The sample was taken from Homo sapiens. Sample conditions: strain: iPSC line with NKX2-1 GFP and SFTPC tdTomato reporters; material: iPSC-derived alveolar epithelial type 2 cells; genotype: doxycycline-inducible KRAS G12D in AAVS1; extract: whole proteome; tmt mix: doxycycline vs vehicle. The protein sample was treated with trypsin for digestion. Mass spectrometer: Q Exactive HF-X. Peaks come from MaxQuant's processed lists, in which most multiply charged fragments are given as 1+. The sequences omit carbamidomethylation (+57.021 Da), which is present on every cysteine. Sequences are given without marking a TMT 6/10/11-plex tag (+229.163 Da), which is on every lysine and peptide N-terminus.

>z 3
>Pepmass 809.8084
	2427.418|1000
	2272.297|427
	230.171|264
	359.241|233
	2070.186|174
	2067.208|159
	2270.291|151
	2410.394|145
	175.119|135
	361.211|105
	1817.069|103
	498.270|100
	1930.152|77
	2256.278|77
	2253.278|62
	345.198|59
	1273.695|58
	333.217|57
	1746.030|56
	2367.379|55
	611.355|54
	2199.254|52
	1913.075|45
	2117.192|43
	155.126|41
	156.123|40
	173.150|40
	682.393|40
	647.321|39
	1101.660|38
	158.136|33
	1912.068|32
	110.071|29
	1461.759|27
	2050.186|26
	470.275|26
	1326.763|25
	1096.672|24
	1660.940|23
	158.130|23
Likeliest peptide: MHLAGKTEQAKADLAR
Estimated confidence: 99%
PTMs: only the fixed ones; Elemental formula: C97[13C]12H186N27[15N]3O29S; Calculated mass: 2426.4036 Da; Share of listed intensity explained: 61%; Cleavages seen: 8 of 15; Species: Homo sapiens; Residues whose order the peaks leave open: G5-K6, T7-E8, Q9-D13, L14-A15
Fragment annotation:
| m/z | ion |
|---|---|
| 2427.418 | parent |
| 230.171 | cleaved tag |
| 359.241 | y3 |
| 2067.208 | y15 |
| 175.119 | y1 |
| 361.211 | b1 |
| 1817.069 | y13 |
| 498.270 | b2 |
| 1930.152 | y14 |
| 333.217 | a1 |
| 1746.030 | y12 |
| 611.355 | b3 |
| 682.393 | b4 |
| 1101.660 | y8 |
| 110.071 | H immonium |
| 2050.186 | y15-NH3 |
| 470.275 | a2 |
| 1326.763 | b8 |
| 1096.672 | b6 |